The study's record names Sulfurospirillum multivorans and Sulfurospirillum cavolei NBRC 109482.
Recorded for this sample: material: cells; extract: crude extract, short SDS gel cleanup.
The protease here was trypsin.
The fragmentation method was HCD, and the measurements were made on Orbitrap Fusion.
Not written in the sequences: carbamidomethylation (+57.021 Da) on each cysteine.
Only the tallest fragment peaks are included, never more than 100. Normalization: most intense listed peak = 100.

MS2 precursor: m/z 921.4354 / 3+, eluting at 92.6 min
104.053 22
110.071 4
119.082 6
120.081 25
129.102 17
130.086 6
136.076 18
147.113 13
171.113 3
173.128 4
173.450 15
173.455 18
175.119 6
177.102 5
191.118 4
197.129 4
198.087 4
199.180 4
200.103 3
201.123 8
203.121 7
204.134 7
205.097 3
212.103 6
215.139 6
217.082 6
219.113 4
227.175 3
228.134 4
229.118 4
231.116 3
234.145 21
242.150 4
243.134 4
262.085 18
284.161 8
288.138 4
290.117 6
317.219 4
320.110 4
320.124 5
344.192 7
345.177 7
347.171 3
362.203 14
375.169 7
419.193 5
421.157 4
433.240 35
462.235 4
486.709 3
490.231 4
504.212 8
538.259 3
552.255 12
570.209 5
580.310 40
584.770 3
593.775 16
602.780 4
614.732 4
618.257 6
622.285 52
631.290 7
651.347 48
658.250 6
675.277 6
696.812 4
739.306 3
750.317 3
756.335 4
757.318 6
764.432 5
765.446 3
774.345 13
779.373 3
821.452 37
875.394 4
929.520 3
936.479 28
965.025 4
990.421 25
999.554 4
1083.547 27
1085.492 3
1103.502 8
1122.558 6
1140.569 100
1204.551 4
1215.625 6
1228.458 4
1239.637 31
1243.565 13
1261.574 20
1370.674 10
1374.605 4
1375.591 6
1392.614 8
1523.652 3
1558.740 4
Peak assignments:
147.113 → y1 +K
234.145 → y2 +S
362.203 → y3 +Q
433.240 → y4 +A
580.310 → y5 +F
651.347 → y6 +A
764.432 → y7 +I
821.452 → y8 +G
936.479 → y9 +D
1083.547 → y10 +F
1140.569 → y11 +G
1239.637 → y12 +V
1370.674 → y13 +M
1558.740 → y15 +GM
262.085 → b2 +TC
375.169 → b3 +L
504.212 → b4 +E
618.257 → b5 +N
675.277 → b6 +G
774.345 → b7 +V
875.394 → b8 +T
990.421 → b9 +D
1103.502 → b10 +I
1204.551 → b11 +T
1261.574 → b12 +G
1392.614 → b13 +M
1523.652 → b14 +M
129.102 → y1-H2O
130.086 → y1-NH3
344.192 → y3-H2O
345.177 → y3-NH3
1122.558 → y11-H2O
658.250 → b6-NH3
756.335 → b7-H2O
757.318 → b7-NH3
1085.492 → b10-H2O
1243.565 → b12-H2O
1374.605 → b13-H2O
1375.591 → b13-NH3
347.171 → a3
171.113 → int. GI
173.128 → int. VT-CO
177.102 → int. GF-CO
191.118 → int. AF-CO
197.129 → int. IT-H2O
200.103 → int. AQ
201.123 → int. VT
203.121 → int. MV-CO
205.097 → int. GF
215.139 → int. IT
217.082 → int. TD
219.113 → int. AF
229.118 → int. DI
231.116 → int. MV
242.150 → int. GIA
243.134 → int. LE
288.138 → int. MVG
290.117 → int. TGM
320.110 → int. GMM
320.124 → int. GFD
419.193 → int. VGFD
421.157 → int. TGMM
104.053 → imm(M)
120.081 → imm(F)
Leading candidate: TCLENGVTDITGMMVGFDGIAFAQSK - near certain
Theoretical neutral mass: 2761.2761 Da
Mass error: +3.0 ppm
Intensity explained: 75%
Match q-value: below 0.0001
From protein: Phosphate ABC transporter, periplasmic phosphate-binding protein PstS (pstS, A0AA86AQI7)
Organism: Sulfurospirillum multivorans
Precursor neutral mass: 2761.284 Da
Residues whose order the peaks leave open: T1-C2